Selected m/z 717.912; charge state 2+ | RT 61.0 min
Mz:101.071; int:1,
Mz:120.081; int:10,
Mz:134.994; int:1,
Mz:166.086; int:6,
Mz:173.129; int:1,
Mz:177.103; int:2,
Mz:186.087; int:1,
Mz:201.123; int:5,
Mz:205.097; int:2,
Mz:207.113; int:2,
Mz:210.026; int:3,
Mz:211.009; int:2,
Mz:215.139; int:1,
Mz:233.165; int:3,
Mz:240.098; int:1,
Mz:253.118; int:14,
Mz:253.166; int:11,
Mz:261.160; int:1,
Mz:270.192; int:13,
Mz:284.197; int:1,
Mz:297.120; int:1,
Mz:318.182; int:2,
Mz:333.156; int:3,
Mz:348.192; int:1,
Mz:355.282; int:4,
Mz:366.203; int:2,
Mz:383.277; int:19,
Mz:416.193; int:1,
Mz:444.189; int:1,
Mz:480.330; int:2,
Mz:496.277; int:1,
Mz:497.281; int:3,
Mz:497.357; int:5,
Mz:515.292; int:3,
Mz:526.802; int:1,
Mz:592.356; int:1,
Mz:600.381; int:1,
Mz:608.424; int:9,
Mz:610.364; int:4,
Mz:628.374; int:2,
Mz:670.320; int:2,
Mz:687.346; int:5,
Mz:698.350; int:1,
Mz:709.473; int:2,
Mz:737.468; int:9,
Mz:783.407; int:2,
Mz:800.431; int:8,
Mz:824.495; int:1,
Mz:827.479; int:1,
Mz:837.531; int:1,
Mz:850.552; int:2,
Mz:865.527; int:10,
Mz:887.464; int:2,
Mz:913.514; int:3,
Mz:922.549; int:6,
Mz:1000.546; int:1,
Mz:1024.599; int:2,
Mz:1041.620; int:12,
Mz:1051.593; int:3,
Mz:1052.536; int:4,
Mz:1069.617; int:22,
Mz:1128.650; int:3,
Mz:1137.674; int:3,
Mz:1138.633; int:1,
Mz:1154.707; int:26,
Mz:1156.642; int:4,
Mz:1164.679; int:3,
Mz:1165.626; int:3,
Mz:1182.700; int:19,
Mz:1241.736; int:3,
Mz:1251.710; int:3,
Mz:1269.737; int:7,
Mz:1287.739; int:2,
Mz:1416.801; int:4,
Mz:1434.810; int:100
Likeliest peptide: IRIPKEQGFISF
Chance of being right: 0.99
Molecular formula: C68H107N17O17
Calculated mass: 1433.8031 Da
Share of listed intensity explained: 80%
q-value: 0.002
Protein match: Uncharacterized protein (GEV33_013914, A0A8J6H6Z1)
Protein positions: 235-246
Organism: Tenebrio molitor
Interpreted peaks:
imm(Q) 101.071
imm(F) 120.081
y1 166.086
int. IS-28 173.129
int. GF-28 177.103
int. QG 186.087
int. IS 201.123
int. GF 205.097
int. FI-28 233.165
y2 253.118
b2-17 253.166
int. FI 261.160
b2 270.192
int. GFI 318.182
int. QGF 333.156
y3-18 348.192
a3 355.282
y3 366.203
b3 383.277
b4 480.330
b9-17(2+) 526.802
b5 608.424
int. PKEQGF 687.346
y6 698.350
a6 709.473
b6 737.468
a7 837.531
b7 865.527
b8 922.549
a9 1041.620
y9 1052.536
b9 1069.617
a10 1154.707
y10 1165.626
b10 1182.700
a11 1241.736
b11 1269.737
precursor 1434.810

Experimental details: Sample from Tenebrio molitor. The experiment did not involve protease digestion of the sample. Acquired on Q Exactive.